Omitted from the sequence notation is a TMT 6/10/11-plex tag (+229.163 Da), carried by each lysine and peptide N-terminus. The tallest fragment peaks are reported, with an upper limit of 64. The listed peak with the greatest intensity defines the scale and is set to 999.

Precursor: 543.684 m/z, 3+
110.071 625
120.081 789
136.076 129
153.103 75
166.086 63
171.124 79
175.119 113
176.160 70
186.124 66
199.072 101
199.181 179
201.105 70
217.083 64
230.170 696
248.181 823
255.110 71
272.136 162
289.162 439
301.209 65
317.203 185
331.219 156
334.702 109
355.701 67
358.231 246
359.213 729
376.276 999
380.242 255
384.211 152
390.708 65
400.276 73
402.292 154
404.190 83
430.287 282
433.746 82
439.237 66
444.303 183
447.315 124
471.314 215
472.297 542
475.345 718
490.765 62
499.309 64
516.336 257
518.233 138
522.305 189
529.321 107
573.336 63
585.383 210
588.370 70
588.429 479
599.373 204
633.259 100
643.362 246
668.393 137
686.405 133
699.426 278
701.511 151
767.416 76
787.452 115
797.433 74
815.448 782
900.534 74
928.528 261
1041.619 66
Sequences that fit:
* QLQSELLLVK [0.99]
PTMs: only the fixed ones
Intensity explained: 37%
Protein match: Pericentrin (PCNT, O95613)
Order taken from the database: none
Matched peaks: 230.170 [whole tag], 358.231 [b1], 376.276 [y1], 471.314 [b2], 475.345 [y2], 588.429 [y3], 599.373 [b3], 668.393 [b4-H2O], 686.405 [b4], 701.511 [y4], 787.452 [a5], 797.433 [b5-H2O], 815.448 [b5], 900.534 [a6], 928.528 [b6], 1041.619 [b7]

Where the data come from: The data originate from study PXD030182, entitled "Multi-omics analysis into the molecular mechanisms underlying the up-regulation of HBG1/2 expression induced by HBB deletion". Sample origin: Homo sapiens. The sample: strain: HUDEP2; material: cells; mixed conditions: wild type and HBB knockout. Protease: trypsin. The measurements used LTQ Orbitrap as the mass spectrometer and HCD for fragmentation.